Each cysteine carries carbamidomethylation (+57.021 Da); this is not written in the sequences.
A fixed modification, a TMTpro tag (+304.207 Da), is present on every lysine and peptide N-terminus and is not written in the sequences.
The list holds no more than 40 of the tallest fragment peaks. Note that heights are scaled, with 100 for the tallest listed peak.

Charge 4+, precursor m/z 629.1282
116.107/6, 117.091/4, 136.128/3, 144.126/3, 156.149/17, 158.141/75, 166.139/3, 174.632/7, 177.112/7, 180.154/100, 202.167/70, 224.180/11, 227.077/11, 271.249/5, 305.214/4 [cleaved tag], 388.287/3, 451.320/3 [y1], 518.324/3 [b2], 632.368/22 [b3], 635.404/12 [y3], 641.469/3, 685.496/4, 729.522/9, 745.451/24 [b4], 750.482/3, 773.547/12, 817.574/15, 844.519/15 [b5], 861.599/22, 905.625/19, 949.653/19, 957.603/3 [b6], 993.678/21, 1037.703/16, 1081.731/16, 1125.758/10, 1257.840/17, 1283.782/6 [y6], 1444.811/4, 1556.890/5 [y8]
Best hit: NVNLVLLCSEKPSK
How sure: 99%
Other contenders: none
Calculated monoisotopic mass: 2512.4869 Da | Error: -1.3 ppm | Share of listed intensity explained: 16% | Order taken from the database: N1-V2, L7-C8, S9-K11, P12-S13

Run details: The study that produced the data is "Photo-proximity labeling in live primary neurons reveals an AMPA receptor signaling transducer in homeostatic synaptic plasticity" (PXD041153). The sample originates from Rattus norvegicus. Conditions of this sample: material: primary neurons. Proteins were cut into peptides with trypsin. Instrument of acquisition: Orbitrap Exploris 480. Fragment m/z values are singly charged equivalents where a charge could be assigned, and as recorded otherwise.